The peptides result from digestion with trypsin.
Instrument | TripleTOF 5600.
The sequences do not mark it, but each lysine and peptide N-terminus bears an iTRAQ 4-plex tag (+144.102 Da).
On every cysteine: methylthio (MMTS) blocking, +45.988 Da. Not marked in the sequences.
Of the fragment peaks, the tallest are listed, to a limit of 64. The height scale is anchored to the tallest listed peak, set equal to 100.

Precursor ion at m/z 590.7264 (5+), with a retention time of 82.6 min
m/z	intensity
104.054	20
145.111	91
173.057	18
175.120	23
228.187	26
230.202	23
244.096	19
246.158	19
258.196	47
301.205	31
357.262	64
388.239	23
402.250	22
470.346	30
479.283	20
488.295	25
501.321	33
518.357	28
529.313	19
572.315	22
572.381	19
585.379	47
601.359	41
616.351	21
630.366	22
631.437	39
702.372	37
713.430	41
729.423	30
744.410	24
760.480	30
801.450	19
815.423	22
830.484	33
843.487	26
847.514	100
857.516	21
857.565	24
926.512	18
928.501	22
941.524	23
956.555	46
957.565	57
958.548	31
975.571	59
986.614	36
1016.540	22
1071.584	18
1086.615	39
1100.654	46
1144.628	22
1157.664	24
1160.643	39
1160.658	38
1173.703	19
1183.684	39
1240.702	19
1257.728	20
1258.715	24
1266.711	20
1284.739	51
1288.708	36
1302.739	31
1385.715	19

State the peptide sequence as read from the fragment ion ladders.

The precursor has m/z 590.7264 and charge 5+, which gives a neutral mass of 2948.596 Da.

y series, C-terminal residue first, counted from water plus a proton (19.018):
y1 175.120: +156.102 = R
y2 246.158: +71.038 = A
y3 518.357: +272.199 = K(+144.10)
y4 631.437: +113.080 = L/I
y5 760.480: +129.043 = E
y6 847.514: +87.034 = S
y7 975.571: +128.057 = Q
y9 1160.643: +185.072 = a gap that could be A + N, or G + Q
y? 1288.708: +128.065 = a gap that could be Q, or A + G
From: last y ion; to: whole peptide (MH+); difference: 1660.89 = a gap that this step does not resolve

b series, N-terminal end first, starting from the mass of a proton (1.007):
b1 258.196: +257.189 = L/I with the terminal +144.10
b2 357.262: +99.066 = V
b3 470.346: +113.084 = L/I
b4 585.379: +115.033 = D
b5 857.565: +272.186 = K(+144.10)
b6 986.614: +129.049 = E
b7 1100.654: +114.040 = N
b9 1302.739: +202.085 = a gap that could be A + M, or T + T

Between the cleavages of b 1302.739 and y 1288.708, by the precursor mass: 359.16 = a gap that this step does not resolve

Result: LVLDKEN[202.085 Da][359.16 Da][128.065 Da][185.072 Da]QSELKAR, incomplete where a mass is shown. L stands for leucine or isoleucine, which have the same mass.

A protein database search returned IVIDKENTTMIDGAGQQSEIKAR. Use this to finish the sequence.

The gap of 202.085 is TT, calculated 202.095.
The gap of 359.16 is MID, calculated 359.151.
The gap of 128.065 is GA, calculated 128.059.
The gap of 185.072 is GQ, calculated 185.080.
The whole peptide comes to 2948.597 Da, against 2948.596 measured.

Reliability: near certain
Labelled peaks:
175.120	y1
246.158	y2
518.357	y3
631.437	y4
760.480	y5
847.514	y6
975.571	y7
488.295	y7^2
1160.643	y9
616.351	y10^2
1288.708	y11
702.372	y12^2
258.196	b1
357.262	b2
470.346	b3
585.379	b4
857.565	b5
986.614	b6
1100.654	b7
601.359	b8^2
1302.739	b9
501.321	y3-NH3
830.484	y6-NH3
957.565	y7-H2O
958.548	y7-NH3
479.283	y7-H2O^2
1086.615	y8-NH3
572.315	y9-NH3^2
1385.715	y12-H2O
815.423	y14-H2O^2
1183.684	b8-H2O
1284.739	b9-H2O
230.202	a1
173.057	internal DG
402.250	internal KE
104.054	imm M
145.111	cleaved tag